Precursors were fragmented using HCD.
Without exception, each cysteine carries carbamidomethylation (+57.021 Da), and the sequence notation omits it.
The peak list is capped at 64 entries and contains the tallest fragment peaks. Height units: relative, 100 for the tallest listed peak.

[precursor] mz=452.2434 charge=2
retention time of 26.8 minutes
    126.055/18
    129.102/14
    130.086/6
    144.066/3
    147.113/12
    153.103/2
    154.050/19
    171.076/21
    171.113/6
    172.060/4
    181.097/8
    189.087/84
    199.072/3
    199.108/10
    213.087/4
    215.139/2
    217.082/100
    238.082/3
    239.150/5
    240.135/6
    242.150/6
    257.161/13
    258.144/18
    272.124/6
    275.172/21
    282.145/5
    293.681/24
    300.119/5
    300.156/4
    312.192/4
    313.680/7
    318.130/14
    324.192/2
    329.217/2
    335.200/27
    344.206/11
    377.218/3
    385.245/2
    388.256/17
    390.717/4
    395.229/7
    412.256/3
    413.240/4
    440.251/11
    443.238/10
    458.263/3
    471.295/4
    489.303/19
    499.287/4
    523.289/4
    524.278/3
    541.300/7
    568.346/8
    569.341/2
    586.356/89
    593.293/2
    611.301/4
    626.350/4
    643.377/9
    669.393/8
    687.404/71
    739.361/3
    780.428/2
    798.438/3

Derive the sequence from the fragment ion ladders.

For the precursor at m/z 452.2434 in charge state 2+, the neutral mass is 902.472 Da.

From the C-terminus, the y series, with water plus one proton (19.018) as its origin:
y1 147.113: +128.095 = K
y2 275.172: +128.059 = Q
y3 388.256: +113.084 = L/I
y4 489.303: +101.047 = T
y5 586.356: +97.053 = P
y6 687.404: +101.048 = T
Interval from the last y ion to the full peptide (MH+): 216.08 = a gap (could be D + T, or E + S, in either order)

b ladder, starting at 1.007 for a proton, read from the N-terminus:
b2 217.082: +216.075 = a gap (could be D + T, or E + S, in either order)
b3 318.130: +101.048 = T

From these steps alone: (216.075 Da)TPTLQK. I and L are not distinguished.

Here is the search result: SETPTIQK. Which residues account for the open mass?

SE weighs 216.075, for the gap of 216.075.
Calculated mass 902.471 Da; observed 902.472 Da.

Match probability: 99%
Ions assigned: 147.113: y1; 275.172: y2; 388.256: y3; 489.303: y4; 586.356: y5; 293.681: y5^2+; 687.404: y6; 344.206: y6^2+; 217.082: b2; 318.130: b3; 129.102: y1-H2O; 130.086: y1-NH3; 257.161: y2-H2O; 258.144: y2-NH3; 471.295: y4-H2O; 568.346: y5-H2O; 669.393: y6-H2O; 335.200: y6-H2O^2+; 798.438: y7-H2O; 199.072: b2-H2O; 300.119: b3-H2O; 611.301: b6-H2O; 739.361: b7-H2O; 189.087: a2; 443.238: prec-H2O^2+; 171.113: internal-TP-CO; 181.097: internal-TP-H2O; 199.108: internal-TP; 215.139: internal-TI; 242.150: internal-IQ; 282.145: internal-TPT-H2O; 300.156: internal-TPT; 312.192: internal-PTI; 413.240: internal-TPTI; 440.251: internal-PTIQ